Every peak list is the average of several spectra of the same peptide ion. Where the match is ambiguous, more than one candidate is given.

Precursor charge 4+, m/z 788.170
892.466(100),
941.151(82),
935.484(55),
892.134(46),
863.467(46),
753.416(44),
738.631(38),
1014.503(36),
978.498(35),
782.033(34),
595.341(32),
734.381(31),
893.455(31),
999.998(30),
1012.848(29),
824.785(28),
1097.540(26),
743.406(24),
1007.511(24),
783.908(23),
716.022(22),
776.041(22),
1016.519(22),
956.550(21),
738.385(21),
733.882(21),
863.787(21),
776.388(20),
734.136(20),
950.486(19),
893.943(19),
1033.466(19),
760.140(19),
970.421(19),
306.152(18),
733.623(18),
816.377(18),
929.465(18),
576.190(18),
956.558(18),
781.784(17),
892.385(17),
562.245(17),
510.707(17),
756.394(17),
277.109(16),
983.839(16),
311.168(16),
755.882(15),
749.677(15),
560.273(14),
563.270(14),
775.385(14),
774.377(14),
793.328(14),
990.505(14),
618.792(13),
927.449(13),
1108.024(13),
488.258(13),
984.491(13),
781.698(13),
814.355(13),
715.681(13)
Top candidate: LSQFSDDVPFRPLVEVMPHLVQKPQSR, very likely
Modified residues: none
Explained intensity: 32%
Bond coverage: 10 of 26
Order not fixed by the main ion series: P9-M17, P18-V21, Q22-R27
Peak assignments:
mz,ion
892.466,y(23)^3 M+1
941.151,y(24)^3
892.134,y(23)^3
753.416,y(19)^3
595.341,y(10)^2
1012.848,y(26)^3
824.785,y(21)^3
743.406,y(6)
783.908,precursor-NH3^4
892.385,b(8)
983.839,y(25)^3
311.168,b(3)-H2O
563.270,b(5)
793.328,b(7)

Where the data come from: Organism: Zea mays. Peptide fragmentation: CID.